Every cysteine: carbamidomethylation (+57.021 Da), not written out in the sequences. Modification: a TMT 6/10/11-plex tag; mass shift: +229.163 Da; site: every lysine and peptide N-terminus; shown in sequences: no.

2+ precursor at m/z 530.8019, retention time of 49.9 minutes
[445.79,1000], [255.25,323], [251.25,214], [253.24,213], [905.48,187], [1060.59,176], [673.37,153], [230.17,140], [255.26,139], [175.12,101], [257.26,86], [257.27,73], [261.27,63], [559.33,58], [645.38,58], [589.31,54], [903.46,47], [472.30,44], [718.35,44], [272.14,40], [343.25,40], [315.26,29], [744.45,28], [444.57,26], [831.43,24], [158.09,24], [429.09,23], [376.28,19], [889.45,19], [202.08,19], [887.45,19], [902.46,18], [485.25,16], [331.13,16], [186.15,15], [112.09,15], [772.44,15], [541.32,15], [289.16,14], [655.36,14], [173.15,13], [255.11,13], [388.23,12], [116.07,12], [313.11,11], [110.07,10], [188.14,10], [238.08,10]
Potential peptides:
#1 LESNVNR [99%]
Modified residues: only the fixed ones | Precursor mass error: +1.6 ppm | Bonds covered: 6 of 6 | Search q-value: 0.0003 | Taxon: Cyprinodon variegatus | Observed mass: 1059.589 Da | Residues whose order the peaks leave open: none
Annotation: 112.09 = imm(R-NH3), 158.09 = y1-NH3, 175.12 = y1, 230.17 = intact tag, 272.14 = y2-NH3, 289.16 = y2, 315.26 = a1, 343.25 = b1, 388.23 = y3, 472.30 = b2, 485.25 = y4-NH3, 541.32 = b3-H2O, 559.33 = b3, 589.31 = y5, 645.38 = a4, 655.36 = b4-H2O, 673.37 = b4, 718.35 = y6, 744.45 = a5, 772.44 = b5, 1060.59 = precursor

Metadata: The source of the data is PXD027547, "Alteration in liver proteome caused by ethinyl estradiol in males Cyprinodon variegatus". Derived from Cyprinodon variegatus. Recorded for this sample: run type: fraction series; material: liver; sex: male; TMT mix: 5 ethinyl estradiol 100 ng/L pools and 5 solvent control (DMSO) pools; time: 7 days exposure. The digest was prepared with trypsin. Instrument of acquisition: LTQ Orbitrap Elite.